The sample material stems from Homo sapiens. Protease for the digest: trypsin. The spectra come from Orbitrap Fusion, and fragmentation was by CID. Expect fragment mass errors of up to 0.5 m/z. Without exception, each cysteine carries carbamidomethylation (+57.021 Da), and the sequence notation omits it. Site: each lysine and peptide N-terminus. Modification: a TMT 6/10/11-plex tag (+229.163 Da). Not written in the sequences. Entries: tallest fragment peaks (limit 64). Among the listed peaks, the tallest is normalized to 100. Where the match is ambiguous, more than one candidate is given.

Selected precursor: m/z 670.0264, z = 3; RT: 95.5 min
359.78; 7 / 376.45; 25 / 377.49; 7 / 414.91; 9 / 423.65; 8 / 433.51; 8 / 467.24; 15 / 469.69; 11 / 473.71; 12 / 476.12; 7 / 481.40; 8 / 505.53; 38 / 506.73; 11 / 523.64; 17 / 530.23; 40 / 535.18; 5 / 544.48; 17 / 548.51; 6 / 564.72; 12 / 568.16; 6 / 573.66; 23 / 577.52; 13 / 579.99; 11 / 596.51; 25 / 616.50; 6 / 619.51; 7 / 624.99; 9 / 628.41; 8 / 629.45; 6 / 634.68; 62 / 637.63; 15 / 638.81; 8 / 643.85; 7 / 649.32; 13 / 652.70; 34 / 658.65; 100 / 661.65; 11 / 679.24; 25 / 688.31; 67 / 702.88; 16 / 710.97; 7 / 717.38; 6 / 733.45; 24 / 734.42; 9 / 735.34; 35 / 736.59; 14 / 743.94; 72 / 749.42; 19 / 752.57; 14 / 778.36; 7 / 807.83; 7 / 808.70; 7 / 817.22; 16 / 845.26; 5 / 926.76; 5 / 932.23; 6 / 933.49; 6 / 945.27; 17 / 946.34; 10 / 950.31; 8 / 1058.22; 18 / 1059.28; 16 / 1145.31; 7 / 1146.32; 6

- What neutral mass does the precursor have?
  In daltons, 2007.057, from (m/z − 1.00728) × 3.

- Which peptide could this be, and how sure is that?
  FLENPDLSQTEEK
Reliability: very strong

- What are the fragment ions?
  376.45 is y1, 377.49 is y1 isotope, 473.71 is b6++, 476.12 is y6++, 505.53 is y2, 530.23 is b7++, 573.66 is b8++, 616.50 is y3-H2O, 619.51 is b3, 628.41 is b9-H2O++, 634.68 is y3, 637.63 is b9++, 688.31 is b10++, 717.38 is y4-H2O, 733.45 is b4, 734.42 is b4 isotope, 735.34 is y4, 752.57 is b11++, 817.22 is b12++, 933.49 is y6-NH3

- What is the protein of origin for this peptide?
  Ribosome assembly protein METTL17, mitochondrial (METTL17, Q9H7H0), residues 117 to 129.

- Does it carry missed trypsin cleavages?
  No missed sites.

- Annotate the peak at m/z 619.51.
  The annotation at m/z 619.51 is b3, which stands for the first 3 residues (FLE), charge 1+.